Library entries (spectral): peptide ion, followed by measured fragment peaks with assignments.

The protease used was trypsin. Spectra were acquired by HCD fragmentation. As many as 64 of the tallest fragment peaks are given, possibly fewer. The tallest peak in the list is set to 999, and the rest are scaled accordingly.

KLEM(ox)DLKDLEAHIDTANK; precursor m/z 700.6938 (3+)
m/z:120.081 I:74;
m/z:129.102 I:999 label:y1-H2O;
m/z:130.087 I:127 label:y1-NH3;
m/z:136.076 I:44;
m/z:147.113 I:213 label:y1;
m/z:175.119 I:46;
m/z:197.164 I:46;
m/z:201.123 I:38;
m/z:226.118 I:104;
m/z:242.186 I:68 label:b2;
m/z:243.133 I:39 label:internal-LE;
m/z:244.129 I:70 label:y2-NH3;
m/z:261.156 I:133 label:y2;
m/z:332.194 I:37 label:y3;
m/z:371.232 I:41 label:b3;
m/z:399.709 I:111 label:y7²⁺;
m/z:433.241 I:120 label:y4;
m/z:435.228 I:87 label:y8²⁺;
m/z:444.248 I:59;
m/z:495.253 I:46 label:b8²⁺;
m/z:548.268 I:141 label:y5;
m/z:556.291 I:85 label:y10²⁺;
m/z:633.292 I:79 label:b5;
m/z:661.351 I:169 label:y6;
m/z:662.346 I:61;
m/z:673.686 I:72;
m/z:679.361 I:231 label:precursor-CH4SO³⁺;
m/z:682.378 I:46 label:b6-CH4SO;
m/z:688.360 I:54;
m/z:694.688 I:44 label:precursor-H2O³⁺;
m/z:695.021 I:114 label:precursor-NH3³⁺;
m/z:706.369 I:75;
m/z:720.364 I:117 label:b12²⁺;
m/z:734.390 I:51 label:y13²⁺;
m/z:746.377 I:63 label:b6;
m/z:757.397 I:39;
m/z:763.401 I:71;
m/z:776.906 I:60 label:b13²⁺;
m/z:798.411 I:166 label:y7;
m/z:802.421 I:43;
m/z:834.417 I:126 label:b14²⁺;
m/z:851.440 I:47 label:y8-H2O;
m/z:865.419 I:41 label:y15²⁺;
m/z:869.449 I:124 label:y8;
m/z:875.945 I:38 label:b15-H2O²⁺;
m/z:884.949 I:50 label:b15²⁺;
m/z:888.956 I:46;
m/z:897.947 I:70 label:y16-CH4SO²⁺;
m/z:911.466 I:53 label:b16-H2O²⁺;
m/z:911.956 I:40 label:b16-NH3²⁺;
m/z:920.468 I:56 label:b16²⁺;
m/z:920.956 I:81;
m/z:929.946 I:61 label:y16²⁺;
m/z:945.981 I:77;
m/z:954.488 I:77 label:y17-CH4SO²⁺;
m/z:977.487 I:54 label:b17²⁺;
m/z:977.983 I:125 label:y17-NH3²⁺;
m/z:986.492 I:62 label:y17²⁺;
m/z:989.496 I:59 label:b8;
m/z:998.486 I:65 label:y9;
m/z:1029.530 I:50;
m/z:1111.575 I:39 label:y10;
m/z:1226.604 I:57 label:y11;
m/z:1231.621 I:40 label:b10
Certainty: high